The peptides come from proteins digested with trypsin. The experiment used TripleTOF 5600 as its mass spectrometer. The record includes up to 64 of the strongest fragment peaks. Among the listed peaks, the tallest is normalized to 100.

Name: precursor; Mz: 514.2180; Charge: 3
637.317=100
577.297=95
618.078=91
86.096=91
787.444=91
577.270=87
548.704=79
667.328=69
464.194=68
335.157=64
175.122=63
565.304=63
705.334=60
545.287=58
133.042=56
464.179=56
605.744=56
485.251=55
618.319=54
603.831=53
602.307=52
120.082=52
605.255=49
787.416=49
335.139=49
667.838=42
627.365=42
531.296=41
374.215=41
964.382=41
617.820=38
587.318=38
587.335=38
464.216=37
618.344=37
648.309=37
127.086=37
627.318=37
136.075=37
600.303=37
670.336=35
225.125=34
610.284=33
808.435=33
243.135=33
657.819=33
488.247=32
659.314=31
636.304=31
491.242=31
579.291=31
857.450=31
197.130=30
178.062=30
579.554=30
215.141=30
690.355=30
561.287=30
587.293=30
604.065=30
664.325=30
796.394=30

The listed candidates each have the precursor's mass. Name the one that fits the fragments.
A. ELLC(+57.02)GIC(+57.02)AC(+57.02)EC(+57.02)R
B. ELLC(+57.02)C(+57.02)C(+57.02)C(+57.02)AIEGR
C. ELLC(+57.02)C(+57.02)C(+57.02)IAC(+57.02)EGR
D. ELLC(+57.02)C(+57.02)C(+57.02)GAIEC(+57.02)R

It is D, ELLC(+57.02)C(+57.02)C(+57.02)GAIEC(+57.02)R. A count of matched b and y ions gives 3 for A, 3 for B, 3 for C and 7 for D.

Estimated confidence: confident
Annotation: 86.096 imm L/I; 133.042 imm C(cam); 175.122 y1; 215.141 a2; 225.125 b2-H2O; 243.135 b2; 464.194 y3; 577.270 y4; 648.309 y5; 705.334 y6; 964.382 b8